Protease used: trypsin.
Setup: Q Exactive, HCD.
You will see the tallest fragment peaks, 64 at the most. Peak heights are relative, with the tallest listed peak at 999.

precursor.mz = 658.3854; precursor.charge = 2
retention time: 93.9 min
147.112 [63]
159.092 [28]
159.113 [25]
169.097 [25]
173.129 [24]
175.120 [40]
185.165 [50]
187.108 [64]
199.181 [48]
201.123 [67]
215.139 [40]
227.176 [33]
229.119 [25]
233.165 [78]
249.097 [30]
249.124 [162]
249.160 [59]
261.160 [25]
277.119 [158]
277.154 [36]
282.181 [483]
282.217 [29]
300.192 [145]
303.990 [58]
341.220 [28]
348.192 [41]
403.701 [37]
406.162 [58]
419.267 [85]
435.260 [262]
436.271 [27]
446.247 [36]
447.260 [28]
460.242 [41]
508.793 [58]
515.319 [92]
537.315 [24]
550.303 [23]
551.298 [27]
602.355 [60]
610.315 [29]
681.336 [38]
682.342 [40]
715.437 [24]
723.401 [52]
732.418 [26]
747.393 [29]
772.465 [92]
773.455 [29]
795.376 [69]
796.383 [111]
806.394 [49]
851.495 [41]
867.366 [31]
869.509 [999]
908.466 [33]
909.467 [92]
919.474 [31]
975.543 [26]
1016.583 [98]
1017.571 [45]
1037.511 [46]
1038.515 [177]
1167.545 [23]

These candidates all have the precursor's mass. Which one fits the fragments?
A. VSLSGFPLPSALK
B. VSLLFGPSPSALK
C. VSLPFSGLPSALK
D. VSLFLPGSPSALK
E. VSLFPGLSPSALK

E (VSLFPGLSPSALK).

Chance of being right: 99%
Assignments: {"147.112": "y1", "159.113": "a2", "169.097": "b2-H2O", "173.129": "int(SL-CO)", "187.108": "b2", "201.123": "int(SL)", "233.165": "int(LF-CO)", "261.160": "int(LF)", "282.181": "b3-H2O", "300.192": "b3", "348.192": "int(SLF)", "419.267": "a4", "435.260": "y9++", "447.260": "b4", "508.793": "y10++", "515.319": "y5", "602.355": "y6", "715.437": "y7", "772.465": "y8", "851.495": "y9-H2O", "869.509": "y9", "1016.583": "y10"}
Looks chimeric with: FEELNMDLFR (2+, m/z 657.31): y1 175.120, b2 277.119, b3 406.162, y4 550.303, y5 681.336, y7 908.466, y8 1037.511